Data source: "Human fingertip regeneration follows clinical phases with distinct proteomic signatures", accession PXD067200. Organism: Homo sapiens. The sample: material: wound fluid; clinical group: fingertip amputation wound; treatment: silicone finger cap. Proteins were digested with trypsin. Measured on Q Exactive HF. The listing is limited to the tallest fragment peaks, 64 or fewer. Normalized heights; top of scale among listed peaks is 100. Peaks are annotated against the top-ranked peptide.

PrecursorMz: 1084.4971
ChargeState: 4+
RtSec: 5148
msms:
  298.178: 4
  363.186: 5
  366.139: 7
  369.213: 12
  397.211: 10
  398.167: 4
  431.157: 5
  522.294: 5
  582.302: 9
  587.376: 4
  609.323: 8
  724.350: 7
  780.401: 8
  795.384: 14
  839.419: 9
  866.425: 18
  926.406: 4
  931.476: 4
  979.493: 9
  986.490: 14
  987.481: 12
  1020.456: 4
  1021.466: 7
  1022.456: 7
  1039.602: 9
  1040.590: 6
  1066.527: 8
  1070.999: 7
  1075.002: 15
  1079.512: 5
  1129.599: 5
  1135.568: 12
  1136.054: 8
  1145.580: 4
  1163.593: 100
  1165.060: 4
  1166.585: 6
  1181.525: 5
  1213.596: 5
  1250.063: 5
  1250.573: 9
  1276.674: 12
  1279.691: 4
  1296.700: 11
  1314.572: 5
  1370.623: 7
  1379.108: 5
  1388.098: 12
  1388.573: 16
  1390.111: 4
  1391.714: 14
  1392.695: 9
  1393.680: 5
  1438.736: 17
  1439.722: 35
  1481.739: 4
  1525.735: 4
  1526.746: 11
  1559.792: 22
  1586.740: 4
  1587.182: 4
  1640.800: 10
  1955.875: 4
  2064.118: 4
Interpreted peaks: y3+ +ESK = 363.186 | y5+ +FV = 609.323 | y6+ +D = 724.350 | y7+ +A = 795.384 | y8+ +A = 866.425 | y10+ +SL = 1066.527 | y11+ +P = 1163.593 | y11++ = 582.302 | y12+ +L = 1276.674 | y13+ +D = 1391.714 | y15+ +PA = 1559.792 | y15++ = 780.401 | b22++ = 1388.573 | y11-H2O+ = 1145.580 | internal LPS = 298.178 | internal PSLA = 369.213 | internal M[+15.9949]PAD = 431.157
Possible sequences:
- EC[+57.0215]C[+57.0215]EK[+58.0055]PLLEKSHC[+57.0215]IAEVENDEM[+15.9949]PADLPSLAADFVESK, probability 0.15
- EC[+57.0215]C[+57.0215]EKPLLEK[+58.0055]SHC[+57.0215]IAEVENDEM[+15.9949]PADLPSLAADFVESK, probability 0.15
- something else, probability 0.70
Measured neutral mass: 4333.959 Da